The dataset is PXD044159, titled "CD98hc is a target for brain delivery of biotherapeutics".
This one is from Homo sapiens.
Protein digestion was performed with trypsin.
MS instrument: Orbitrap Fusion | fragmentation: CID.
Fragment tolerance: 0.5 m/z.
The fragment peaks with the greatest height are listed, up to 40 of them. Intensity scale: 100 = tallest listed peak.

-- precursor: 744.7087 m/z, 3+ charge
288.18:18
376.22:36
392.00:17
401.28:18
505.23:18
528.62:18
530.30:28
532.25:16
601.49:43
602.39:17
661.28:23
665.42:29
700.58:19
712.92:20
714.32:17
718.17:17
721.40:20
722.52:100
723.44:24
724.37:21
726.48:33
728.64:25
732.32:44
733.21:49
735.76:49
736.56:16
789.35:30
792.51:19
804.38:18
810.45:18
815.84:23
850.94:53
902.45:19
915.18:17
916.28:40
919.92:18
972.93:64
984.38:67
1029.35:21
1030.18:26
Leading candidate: [TMT6plex]-DVGSEGNADGAQIQEMLLR [90%]
Mods: a TMT 6/10/11-plex tag on the N-terminus | Elemental formula: C89[13C]4H155N26[15N]O34S | Precursor mass error: -0.6 ppm | Intensity explained: 38% | Bonds covered: 8 of 18 | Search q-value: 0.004 | Species: Homo sapiens | Measured neutral mass: 2231.104 Da | Termini: one end was not made by the enzyme | Stretches of unproven order: D1-A11
Ion assignments: {"288.18": "y(2)+", "401.28": "y(3)+", "532.25": "y(4)+", "601.49": "b(11)++", "661.28": "y(5)+", "722.52": "b(13)++", "789.35": "y(6)+", "850.94": "b(15)++", "902.45": "y(7)+", "916.28": "b(16)++", "972.93": "b(17)++", "1029.35": "b(18)++"}